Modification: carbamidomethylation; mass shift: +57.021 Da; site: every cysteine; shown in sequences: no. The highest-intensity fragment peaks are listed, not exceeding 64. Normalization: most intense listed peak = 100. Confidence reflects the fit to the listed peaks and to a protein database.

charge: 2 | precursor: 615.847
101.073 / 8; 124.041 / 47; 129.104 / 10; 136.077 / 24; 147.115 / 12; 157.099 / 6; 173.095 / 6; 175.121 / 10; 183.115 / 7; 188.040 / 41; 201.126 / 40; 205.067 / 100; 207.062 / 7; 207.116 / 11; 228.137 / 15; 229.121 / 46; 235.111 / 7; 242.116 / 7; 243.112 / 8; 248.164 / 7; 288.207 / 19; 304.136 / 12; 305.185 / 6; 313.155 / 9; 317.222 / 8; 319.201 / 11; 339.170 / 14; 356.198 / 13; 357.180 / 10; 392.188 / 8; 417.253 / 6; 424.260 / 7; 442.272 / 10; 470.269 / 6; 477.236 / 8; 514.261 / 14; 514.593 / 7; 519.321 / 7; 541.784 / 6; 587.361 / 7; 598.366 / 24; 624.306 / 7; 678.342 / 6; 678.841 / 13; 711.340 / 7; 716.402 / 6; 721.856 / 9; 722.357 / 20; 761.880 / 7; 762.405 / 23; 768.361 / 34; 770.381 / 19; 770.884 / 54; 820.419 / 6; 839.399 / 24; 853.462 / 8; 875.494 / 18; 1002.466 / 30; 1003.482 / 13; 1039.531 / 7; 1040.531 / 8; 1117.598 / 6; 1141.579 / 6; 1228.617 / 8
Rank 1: LNQLNESIATK
Confidence: 90%
Other possibilities: none
Elemental formula: C52H91N15O19
Theoretical neutral mass: 1229.6616 Da
Bonds covered: 8 of 10
Source protein: Uncharacterized protein (CKN69_01245, A0A7Z8D0J4)
Species: Carnobacterium divergens
Neutral mass: 1229.679 Da
Annotation:
101.073 / 8 <imm(Q)>; 124.041 / 47 <unknown>; 129.104 / 10 <y1-H2O>; 136.077 / 24 <unknown>; 147.115 / 12 <y1>; 157.099 / 6 <unknown>; 173.095 / 6 <unknown>; 175.121 / 10 <unknown>; 183.115 / 7 <unknown>; 188.040 / 41 <unknown>; 201.126 / 40 <unknown>; 205.067 / 100 <unknown>; 207.062 / 7 <unknown>; 207.116 / 11 <unknown>; 228.137 / 15 <b2>; 229.121 / 46 <unknown>; 235.111 / 7 <unknown>; 242.116 / 7 <unknown>; 243.112 / 8 <unknown>; 248.164 / 7 <y2>; 288.207 / 19 <unknown>; 304.136 / 12 <unknown>; 305.185 / 6 <unknown>; 313.155 / 9 <unknown>; 317.222 / 8 <unknown>; 319.201 / 11 <y3>; 339.170 / 14 <b3-NH3>; 356.198 / 13 <b3>; 357.180 / 10 <unknown>; 392.188 / 8 <unknown>; 417.253 / 6 <unknown>; 424.260 / 7 <unknown>; 442.272 / 10 <unknown>; 470.269 / 6 <unknown>; 477.236 / 8 <unknown>; 514.261 / 14 <unknown>; 514.593 / 7 <unknown>; 519.321 / 7 <y5>; 541.784 / 6 <unknown>; 587.361 / 7 <unknown>; 598.366 / 24 <unknown>; 624.306 / 7 <unknown>; 678.342 / 6 <unknown>; 678.841 / 13 <unknown>; 711.340 / 7 <unknown>; 716.402 / 6 <unknown>; 721.856 / 9 <unknown>; 722.357 / 20 <unknown>; 761.880 / 7 <unknown>; 762.405 / 23 <y7>; 768.361 / 34 <unknown>; 770.381 / 19 <unknown>; 770.884 / 54 <unknown>; 820.419 / 6 <unknown>; 839.399 / 24 <unknown>; 853.462 / 8 <unknown>; 875.494 / 18 <y8>; 1002.466 / 30 <unknown>; 1003.482 / 13 <unknown>; 1039.531 / 7 <unknown>; 1040.531 / 8 <unknown>; 1117.598 / 6 <y10>; 1141.579 / 6 <unknown>; 1228.617 / 8 <unknown>
Another precursor seems to contribute: GM[Oxidation]VPSGASTGEHEAVELR/3 at m/z 614.97, with 175.121 (y1), 205.067 (b2), 288.207 (y2), 304.136 (b3), 417.253 (y3), 587.361 (y5), 716.402 (y6), 853.462 (y7), 1039.531 (y9)

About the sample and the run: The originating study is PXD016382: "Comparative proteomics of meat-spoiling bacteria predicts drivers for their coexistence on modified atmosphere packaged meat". Experimental condition: material: bacterial cells; medium: meat simulation medium; time: exponential growth phase. The peptides come from proteins digested with trypsin. MS2 spectra: HCD, acquired on Q Exactive HF-X.